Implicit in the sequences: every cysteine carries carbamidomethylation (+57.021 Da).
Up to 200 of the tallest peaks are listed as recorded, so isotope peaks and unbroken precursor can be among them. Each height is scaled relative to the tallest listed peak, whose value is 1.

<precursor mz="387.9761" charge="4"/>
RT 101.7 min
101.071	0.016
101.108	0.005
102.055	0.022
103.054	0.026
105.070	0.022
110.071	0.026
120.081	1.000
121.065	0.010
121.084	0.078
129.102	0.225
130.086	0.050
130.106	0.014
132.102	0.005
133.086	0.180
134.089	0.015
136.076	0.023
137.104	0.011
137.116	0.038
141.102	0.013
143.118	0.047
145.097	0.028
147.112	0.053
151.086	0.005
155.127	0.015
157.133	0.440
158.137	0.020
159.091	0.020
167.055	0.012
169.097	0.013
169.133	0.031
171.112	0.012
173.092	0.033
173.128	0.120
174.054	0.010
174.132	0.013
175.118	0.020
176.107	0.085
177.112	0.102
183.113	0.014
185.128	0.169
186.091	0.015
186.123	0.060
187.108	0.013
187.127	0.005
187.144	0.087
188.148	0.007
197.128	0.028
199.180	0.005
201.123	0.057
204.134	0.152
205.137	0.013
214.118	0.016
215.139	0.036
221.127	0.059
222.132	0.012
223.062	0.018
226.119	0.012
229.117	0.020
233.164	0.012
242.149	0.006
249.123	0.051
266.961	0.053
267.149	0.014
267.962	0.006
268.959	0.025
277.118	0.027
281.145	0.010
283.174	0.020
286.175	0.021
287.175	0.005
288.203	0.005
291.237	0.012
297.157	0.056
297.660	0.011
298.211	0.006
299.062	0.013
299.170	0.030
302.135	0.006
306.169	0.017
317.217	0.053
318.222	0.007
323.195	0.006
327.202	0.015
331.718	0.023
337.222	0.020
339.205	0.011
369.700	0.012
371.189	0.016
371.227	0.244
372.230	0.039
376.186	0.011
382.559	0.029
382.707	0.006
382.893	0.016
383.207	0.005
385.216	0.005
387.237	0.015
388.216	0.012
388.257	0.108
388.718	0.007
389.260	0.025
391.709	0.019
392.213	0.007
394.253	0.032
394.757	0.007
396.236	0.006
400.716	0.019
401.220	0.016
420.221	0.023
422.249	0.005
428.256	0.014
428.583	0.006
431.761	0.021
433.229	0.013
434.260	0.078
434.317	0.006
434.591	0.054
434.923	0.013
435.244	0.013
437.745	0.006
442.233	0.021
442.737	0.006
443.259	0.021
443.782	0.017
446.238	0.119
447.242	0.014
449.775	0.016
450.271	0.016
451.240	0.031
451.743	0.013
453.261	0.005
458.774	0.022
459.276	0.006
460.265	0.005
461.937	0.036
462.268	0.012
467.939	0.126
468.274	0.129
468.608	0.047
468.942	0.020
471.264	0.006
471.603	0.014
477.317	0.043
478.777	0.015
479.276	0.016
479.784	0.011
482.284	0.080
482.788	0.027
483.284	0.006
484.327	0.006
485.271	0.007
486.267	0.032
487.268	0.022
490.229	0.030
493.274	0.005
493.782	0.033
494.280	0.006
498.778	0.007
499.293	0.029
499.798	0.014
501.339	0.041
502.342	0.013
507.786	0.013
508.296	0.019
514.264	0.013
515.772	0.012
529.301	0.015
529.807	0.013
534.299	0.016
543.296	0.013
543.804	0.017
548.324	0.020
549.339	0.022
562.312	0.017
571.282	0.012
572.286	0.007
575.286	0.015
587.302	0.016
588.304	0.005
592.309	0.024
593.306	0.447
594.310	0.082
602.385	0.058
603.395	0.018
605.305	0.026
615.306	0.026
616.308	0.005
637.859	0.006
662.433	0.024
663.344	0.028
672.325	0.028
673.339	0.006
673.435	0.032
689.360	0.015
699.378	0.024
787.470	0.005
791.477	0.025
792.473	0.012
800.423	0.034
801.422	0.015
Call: FTLRDEGKTIAIGK (confidence 99%)
PTMs: none
Calculated monoisotopic mass: 1547.8671 Da
Backbone bonds with an ion: 9 of 13
Precursor neutral mass: 1547.875 Da
Order taken from the database: L3-D5, G7-K8, I10-A11
Ions assigned: imm. K at 101.108, imm. E at 102.055, imm. F at 120.081, imm. F iso1 at 121.084, y1-18 at 129.102, y1-17 at 130.086, y1-18 iso1 at 130.106, y1 at 147.112, y2-18 at 186.123, y2-17 at 187.108, y2-18 iso1 at 187.127, y2 at 204.134, y2 iso1 at 205.137, a2 at 221.127, a2 iso1 at 222.132, AIG internal at 242.149, b2 at 249.123, TIA internal at 286.175, IAI internal at 298.211, y3 at 317.217, y3 iso1 at 318.222, y4-17 at 371.227, y4-17 iso1 at 372.230, LRD internal at 385.216, y8(2+) at 394.253, y8(2+) iso1 at 394.757, y12(3+) at 434.260, y12(3+) iso1 at 434.591, y12(3+) iso2 at 434.923, y9-18(2+) at 449.775, y9(2+) at 458.774, y9(2+) iso1 at 459.276, y13(3+) at 467.939, y13(3+) iso1 at 468.274, y13(3+) iso2 at 468.608, y13(3+) iso3 at 468.942, TLRD internal at 486.267, TLRD internal iso1 at 487.268, y5 at 501.339, y5 iso1 at 502.342, LRDE internal at 514.264, b9-18(2+) at 515.772, y6 at 602.385

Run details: The sample under study is from Homo sapiens. Sample details: material: prostate tissue (FFPE radical prostatectomy); extract: whole cell protein extract, SAX fractionated; method: Super-SILAC spike-in reference, Q Exactive. Proteins were cut into peptides with trypsin. Fragmented by HCD.